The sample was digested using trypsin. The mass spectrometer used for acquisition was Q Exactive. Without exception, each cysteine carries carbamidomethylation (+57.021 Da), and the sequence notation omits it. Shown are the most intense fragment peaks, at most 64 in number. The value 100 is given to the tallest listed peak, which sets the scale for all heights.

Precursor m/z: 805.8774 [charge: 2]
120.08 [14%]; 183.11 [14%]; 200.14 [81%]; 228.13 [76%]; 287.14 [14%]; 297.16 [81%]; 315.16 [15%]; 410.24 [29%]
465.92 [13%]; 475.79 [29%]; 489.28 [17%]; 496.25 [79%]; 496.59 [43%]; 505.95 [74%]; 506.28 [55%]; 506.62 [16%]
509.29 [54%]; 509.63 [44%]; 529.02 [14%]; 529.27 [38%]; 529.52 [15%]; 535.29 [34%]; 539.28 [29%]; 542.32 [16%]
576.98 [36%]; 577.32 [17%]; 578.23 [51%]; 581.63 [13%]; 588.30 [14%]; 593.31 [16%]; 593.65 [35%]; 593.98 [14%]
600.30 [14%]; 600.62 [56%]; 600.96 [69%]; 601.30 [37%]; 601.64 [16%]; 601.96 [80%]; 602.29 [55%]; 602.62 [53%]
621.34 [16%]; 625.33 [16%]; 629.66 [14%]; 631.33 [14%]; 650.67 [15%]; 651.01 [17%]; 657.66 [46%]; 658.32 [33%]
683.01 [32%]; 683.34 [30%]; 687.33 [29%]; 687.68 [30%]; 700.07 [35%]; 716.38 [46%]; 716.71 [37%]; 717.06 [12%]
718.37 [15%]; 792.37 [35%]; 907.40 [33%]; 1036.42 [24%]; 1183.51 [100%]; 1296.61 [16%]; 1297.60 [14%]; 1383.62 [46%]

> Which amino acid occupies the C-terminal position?
Arginine, R.

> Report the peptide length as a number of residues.
It has 14 residues.

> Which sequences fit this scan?
NLSIFEDTLGGCER (0.99)

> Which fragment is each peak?
120.08 Imm-F
200.14 a2
228.13 b2
287.14 y2-NH3
297.16 b3-H2O
315.16 b3
410.24 b4-H2O
578.23 y5
687.33 b6-NH3
792.37 y7
907.40 y8
1036.42 y9
1183.51 y10
1296.61 y11
1383.62 y12

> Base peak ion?
What appears at m/z 1183.51 is y10, namely the last 10 residues (FEDTLGGCER), charge 1+.

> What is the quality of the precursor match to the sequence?
-0.2 ppm, based on a calculated m/z of 805.8776.

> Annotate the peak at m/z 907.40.
m/z 907.40: y8, the last 8 residues (DTLGGCER), charge 1+.